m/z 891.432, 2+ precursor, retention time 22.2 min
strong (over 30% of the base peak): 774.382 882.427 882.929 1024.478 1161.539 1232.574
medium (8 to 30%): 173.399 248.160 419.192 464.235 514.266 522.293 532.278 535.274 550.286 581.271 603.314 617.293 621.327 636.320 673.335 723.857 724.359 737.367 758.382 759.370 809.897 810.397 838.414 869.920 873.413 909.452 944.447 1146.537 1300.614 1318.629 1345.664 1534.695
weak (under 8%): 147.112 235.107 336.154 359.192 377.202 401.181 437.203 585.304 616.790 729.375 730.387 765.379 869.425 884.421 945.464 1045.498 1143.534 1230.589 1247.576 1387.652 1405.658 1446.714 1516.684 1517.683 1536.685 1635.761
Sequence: YATTLAHDATTTASETK
Chance of being right: 99%
Molecular formula: C75H120N20O30
Calculated mass: 1780.8479 Da
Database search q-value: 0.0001
Protein match: DUF948 domain-containing protein (FEAC_02930, A0A0D8FXP8)
Protein positions: 48-64
Order not shown by the fragments: none
Annotation:
1161.54	y11
1232.57	y12
882.93	p-NH3++
882.43	p-H2O++
1024.48	y10
774.38	y15++
248.16	y2
1534.70	b15
873.41	b8
909.45	y9
724.36	y14++ 13C
464.24	y4
758.38	b7
723.86	y14++
1345.66	y13
419.19	b4-H2O
838.41	y8
636.32	y6
532.28	b5-H2O
673.34	y13++
810.40	y16++ 13C
603.31	b6-H2O
550.29	b5
809.90	y16++
522.29	a5
581.27	y11++
944.45	b9
621.33	b6
1318.63	b13
535.27	y5
617.29	y12++ 13C
1146.54	b11
1300.61	b13-H2O
737.37	y7
235.11	b2
1405.66	b14
1635.76	b16
1045.50	b10
377.20	y3
730.39	a7
1387.65	b14-H2O
616.79	y12++
147.11	y1
1517.68	b15-H2O 13C
437.20	b4
1446.71	y14
1516.68	b15-H2O
359.19	y3-H2O
1247.58	b12
336.15	b3
765.38	y15-H2O++
1143.53	y11-H2O

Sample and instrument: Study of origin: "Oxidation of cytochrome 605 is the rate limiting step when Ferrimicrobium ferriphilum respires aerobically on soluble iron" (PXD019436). Taxonomy: Ferrimicrobium acidiphilum DSM 19497. Digestion of the proteins employed trypsin. Recorded with HCD fragmentation (instrument: Orbitrap Fusion).